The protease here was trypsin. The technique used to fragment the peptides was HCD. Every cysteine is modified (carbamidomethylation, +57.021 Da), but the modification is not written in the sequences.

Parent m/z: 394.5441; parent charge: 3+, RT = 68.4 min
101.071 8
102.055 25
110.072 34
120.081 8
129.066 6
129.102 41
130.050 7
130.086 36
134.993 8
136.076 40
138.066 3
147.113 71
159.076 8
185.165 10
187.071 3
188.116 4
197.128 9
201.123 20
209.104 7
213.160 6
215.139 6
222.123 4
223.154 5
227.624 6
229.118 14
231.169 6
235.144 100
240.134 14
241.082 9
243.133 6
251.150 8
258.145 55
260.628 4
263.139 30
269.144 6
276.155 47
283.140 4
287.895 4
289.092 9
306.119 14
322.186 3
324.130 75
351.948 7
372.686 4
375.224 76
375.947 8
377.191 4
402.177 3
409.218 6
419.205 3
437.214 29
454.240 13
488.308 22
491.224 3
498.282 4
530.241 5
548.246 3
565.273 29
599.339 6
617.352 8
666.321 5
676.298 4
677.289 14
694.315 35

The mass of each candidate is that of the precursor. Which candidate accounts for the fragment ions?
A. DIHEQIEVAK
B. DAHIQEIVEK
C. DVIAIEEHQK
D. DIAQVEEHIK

Option: B; peptide: DAHIQEIVEK.

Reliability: firm
Peak identities: 375.224 y3 | 324.130 b3 | 147.113 y1 | 258.145 y2-H2O | 276.155 y2 | 129.102 y1-H2O | 130.086 y1-NH3 | 694.315 b6 | 110.072 imm H | 437.214 b4 | 565.273 b5 | 102.055 imm E | 488.308 y4 | 201.123 int VE-CO | 229.118 int VE | 306.119 b3-H2O | 677.289 b6-NH3 | 185.165 int IV-CO | 617.352 y5 | 159.076 a2 | 251.150 int HI | 101.071 imm Q | 209.104 int AH | 599.339 y5-H2O | 409.218 a4 | 243.133 int EI | 213.160 int IV | 215.139 int EI-CO | 666.321 a6 | 223.154 int HI-CO | 188.116 y3(2+) | 498.282 y8(2+) | 283.140 b5(2+) | 676.298 b6-H2O | 187.071 b2 | 419.205 b4-H2O | 322.186 int AHI | 548.246 b5-NH3